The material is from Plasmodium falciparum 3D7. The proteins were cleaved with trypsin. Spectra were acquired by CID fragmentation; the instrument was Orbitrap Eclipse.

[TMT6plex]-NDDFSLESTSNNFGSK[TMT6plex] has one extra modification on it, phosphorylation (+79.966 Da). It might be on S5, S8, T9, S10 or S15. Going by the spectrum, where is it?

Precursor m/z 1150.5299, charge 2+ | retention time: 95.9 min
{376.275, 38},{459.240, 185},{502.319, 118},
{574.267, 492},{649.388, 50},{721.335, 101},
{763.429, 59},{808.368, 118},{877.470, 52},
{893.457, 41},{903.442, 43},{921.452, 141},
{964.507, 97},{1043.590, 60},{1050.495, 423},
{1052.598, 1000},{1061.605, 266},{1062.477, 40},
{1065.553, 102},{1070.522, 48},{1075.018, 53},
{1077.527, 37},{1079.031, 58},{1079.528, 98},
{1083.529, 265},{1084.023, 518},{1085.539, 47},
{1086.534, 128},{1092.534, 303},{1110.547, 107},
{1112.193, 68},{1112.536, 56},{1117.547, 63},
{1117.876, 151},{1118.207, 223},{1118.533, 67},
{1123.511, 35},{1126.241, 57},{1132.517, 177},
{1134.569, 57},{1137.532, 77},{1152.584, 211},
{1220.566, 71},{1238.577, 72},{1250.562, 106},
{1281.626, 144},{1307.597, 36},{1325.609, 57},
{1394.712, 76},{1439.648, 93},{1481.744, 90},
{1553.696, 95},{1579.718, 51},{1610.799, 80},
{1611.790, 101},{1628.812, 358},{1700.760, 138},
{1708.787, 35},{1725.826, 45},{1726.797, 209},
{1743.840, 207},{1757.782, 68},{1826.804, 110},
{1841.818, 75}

site: S15 | peptide: [TMT6plex]-NDDFSLESTSNNFGS[Phospho]K[TMT6plex]. There is a fit between b11 at 1439.648, b12 at 1553.696 and b13 at 1700.760 and S15, and none between b11 at 1439.648, b12 at 1553.696 and b13 at 1700.760 and S10. b11 at 1439.648, b12 at 1553.696 and b13 at 1700.760 can be matched with the modification on S15, but not with it on T9. Compatible with b11 at 1439.648, b12 at 1553.696 and b13 at 1700.760: S15. Not compatible: S8.

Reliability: 0.99
Annotation: y1 +K[TMT6plex] (376.28); y7 (1062.48); y9 +ST (1250.56); y12 +SLE (1579.72); y13 +F (1726.80); y14 +D (1841.82); b2 +[TMT6plex]-ND (459.24); b3 +D (574.27); b4 +F (721.34); b5 +S (808.37); b6 +L (921.45); b7 +E (1050.50); b8 +S (1137.53); b9 +T (1238.58); b10 +S (1325.61); b11 +N (1439.65); b12 +N (1553.70); b13 +F (1700.76); b14 +G (1757.78); y3-H3PO4 (502.32); y4-H3PO4 (649.39); y5-H3PO4 (763.43); y6-H3PO4 (877.47); y7-H3PO4 (964.51); y8-H3PO4 (1065.55); y9-H3PO4 (1152.58); y10-H3PO4 (1281.63); y11-H3PO4 (1394.71); y12-H3PO4 (1481.74); y13-H3PO4 (1628.81); y13-H2O (1708.79); y14-H3PO4 (1743.84); b6-H2O (903.44); b9-H2O (1220.57); b10-H2O (1307.60); b15-H3PO4 (1826.80); a6 (893.46)